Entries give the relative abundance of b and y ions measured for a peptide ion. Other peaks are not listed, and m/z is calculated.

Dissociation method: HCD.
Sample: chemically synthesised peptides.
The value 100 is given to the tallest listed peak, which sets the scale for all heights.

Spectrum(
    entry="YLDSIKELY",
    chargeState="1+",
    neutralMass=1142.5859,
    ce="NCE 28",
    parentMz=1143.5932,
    mz_array=np.array([182.081,277.155,295.165,392.182,479.214,552.303,592.298,665.387,720.393,752.419,849.435,867.446,962.519,980.530]),
    intensity_array=np.array([1.0,12.0,1.0,13.0,37.0,59.0,18.0,6.0,11.0,8.0,100.0,7.0,90.0,3.0]),
    label=["y1","b2","y2","b3","b4","y4","b5","y5","b6","y6","b7","y7","b8","y8"]
)

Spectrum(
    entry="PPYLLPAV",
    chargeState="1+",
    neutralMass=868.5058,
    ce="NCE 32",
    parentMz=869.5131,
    mz_array=np.array([195.113,286.176,358.176,399.260,471.260,584.344,681.397,752.434,772.460]),
    intensity_array=np.array([3.0,13.0,30.0,5.0,94.0,100.0,3.0,4.0,1.0]),
    label=["b2","y3","b3","y4","b4","b5","b6","b7","y7"]
)

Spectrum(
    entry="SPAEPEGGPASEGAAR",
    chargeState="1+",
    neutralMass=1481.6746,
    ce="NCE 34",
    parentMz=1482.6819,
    mz_array=np.array([175.119,185.092,246.156,256.129,317.193,374.215,385.172,482.225,503.257,590.289,611.267,661.326,668.289,725.310,758.379,815.401,872.422,893.400,980.432,1001.465,1098.517,1109.475,1227.560,1237.533,1298.597,1308.570,1395.650]),
    intensity_array=np.array([15.0,2.0,2.0,5.0,3.0,51.0,9.0,2.0,6.0,6.0,2.0,2.0,2.0,11.0,11.0,9.0,65.0,5.0,2.0,1.0,100.0,3.0,5.0,3.0,20.0,5.0,3.0]),
    label=["y1","b2","y2","b3","y3","y4","b4","b5","y5","y6","b6","y7","b7","b8","y8","y9","y10","b10","b11","y11","y12","b12","y13","b14","y14","b15","y15"]
)

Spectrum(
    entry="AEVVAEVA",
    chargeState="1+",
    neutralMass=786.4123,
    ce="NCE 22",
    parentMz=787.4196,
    mz_array=np.array([189.123,201.087,300.155,318.166,389.203,399.224,470.261,488.271,587.340,599.304,698.372]),
    intensity_array=np.array([1.0,2.0,19.0,2.0,5.0,29.0,24.0,6.0,2.0,100.0,83.0]),
    label=["y2","b2","b3","y3","y4","b4","b5","y5","y6","b6","b7"]
)

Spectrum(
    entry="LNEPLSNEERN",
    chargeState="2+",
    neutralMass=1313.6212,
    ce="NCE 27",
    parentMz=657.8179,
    mz_array=np.array([133.061,228.134,289.162,357.177,418.204,454.230,479.733,544.254,547.247,567.314,591.791,601.276,661.290,748.322,861.406,958.459,1087.501,1201.544]),
    intensity_array=np.array([2.0,37.0,4.0,32.0,6.0,2.0,39.0,7.0,6.0,3.0,2.0,4.0,10.0,24.0,13.0,100.0,20.0,3.0]),
    label=["y1","b2","y2","b3","y3","b4","y8++","y9++","y4","b5","b10++","y10++","y5","y6","y7","y8","y9","y10"]
)

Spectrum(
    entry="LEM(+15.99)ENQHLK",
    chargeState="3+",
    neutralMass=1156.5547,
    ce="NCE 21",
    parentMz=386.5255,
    mz_array=np.array([147.113,243.134,260.197,263.161,384.704,397.256,458.221,506.232,522.743,525.314,639.357,768.400,898.372]),
    intensity_array=np.array([15.0,29.0,10.0,2.0,8.0,9.0,100.0,3.0,90.0,6.0,7.0,5.0,2.0]),
    label=["y1","b2","y2","y4++","y6++","y3","y7++","b8++","y8++","y4","y5","y6","b7"]
)

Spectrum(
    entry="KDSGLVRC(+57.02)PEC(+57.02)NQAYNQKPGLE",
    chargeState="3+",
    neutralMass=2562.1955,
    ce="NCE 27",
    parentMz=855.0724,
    mz_array=np.array([148.060,244.129,261.145,415.219,543.314,571.785,600.335,651.800,671.372,708.822,772.851,785.415,808.369,889.901,946.923,948.479,982.441,1010.952,1019.516,1031.975,1074.999,1160.544,1218.057]),
    intensity_array=np.array([4.5,13.6,9.1,100.0,13.6,9.1,4.5,9.1,4.5,9.1,27.3,13.6,27.3,18.2,13.6,18.2,4.5,18.2,13.6,4.5,31.8,13.6,18.2]),
    label=["y1","b2","y2","y4","y5","b10++","b6","b11++","y6","b12++","b13++","y7","b14++","b15++","b16++","y8","y16++","b17++","y9","y17++","b18++","y20++","y21++"]
)

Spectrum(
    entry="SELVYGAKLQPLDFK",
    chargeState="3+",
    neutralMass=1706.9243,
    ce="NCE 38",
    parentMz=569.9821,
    mz_array=np.array([147.113,217.082,294.181,330.166,409.208,429.234,494.795,522.292,558.824,619.345,640.356,689.890,746.432,747.404,860.488,988.583,1059.620,1116.641,1279.704]),
    intensity_array=np.array([20.0,100.0,53.0,32.0,13.0,2.0,4.0,3.0,4.0,36.0,12.0,3.0,1.0,3.0,9.0,4.0,1.0,5.0,2.0]),
    label=["y1","b2","y2","b3","y3","b4","y8++","y4","y10++","y5","y11++","y12++","y13++","y6","y7","y8","y9","y10","y11"]
)

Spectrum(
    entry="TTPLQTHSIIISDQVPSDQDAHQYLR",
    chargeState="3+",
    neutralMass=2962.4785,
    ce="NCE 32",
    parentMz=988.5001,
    mz_array=np.array([175.119,203.103,288.203,358.696,394.214,451.266,490.264,515.757,546.806,573.270,579.325,616.786,665.313,704.378,714.847,716.384,768.407,779.405,787.421,866.437,902.448,979.521,1030.506,1031.526,1092.605,1145.533,1161.577,1205.689,1212.101,1232.565,1292.721,1329.618,1407.748,1428.687,1535.806,1634.875,1758.804]),
    intensity_array=np.array([4.0,9.0,4.0,2.0,2.0,9.0,1.0,2.0,4.0,4.0,10.0,6.0,70.0,2.0,5.0,10.0,1.0,4.0,20.0,5.0,7.0,9.0,13.0,5.0,18.0,6.0,2.0,15.0,2.0,9.0,2.0,100.0,6.0,4.0,6.0,5.0,2.0]),
    label=["y1","b2","y2","y5++","y6++","y3","b9++","y8++","b10++","y9++","y4","y10++","y11++","b13++","y12++","y5","b14++","b7","y6","b8","y7","b9","y8","b19++","b10","y9","y20++","b11","y21++","y10","b12","y11","b13","y12","b14","b15","y15"]
)

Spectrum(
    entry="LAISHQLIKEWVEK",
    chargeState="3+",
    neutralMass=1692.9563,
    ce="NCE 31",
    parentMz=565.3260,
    mz_array=np.array([147.113,185.128,276.155,298.213,325.685,375.224,409.724,522.303,522.808,561.303,567.338,586.837,650.362,655.367,660.377,690.346,698.883,755.425,763.446,790.943,818.441,876.530,931.525,1044.609,1172.667]),
    intensity_array=np.array([18.0,46.0,14.0,2.0,2.0,6.0,3.0,4.0,1.0,12.0,3.0,5.0,8.0,40.0,3.0,15.0,97.0,100.0,11.0,76.0,17.0,5.0,11.0,10.0,8.0]),
    label=["y1","b2","y2","b3","b6++","y3","y6++","b5","y8++","y4","b10++","y9++","b6","y10++","b11++","y5","y11++","y12++","b7","y13++","y6","b8","y7","y8","y9"]
)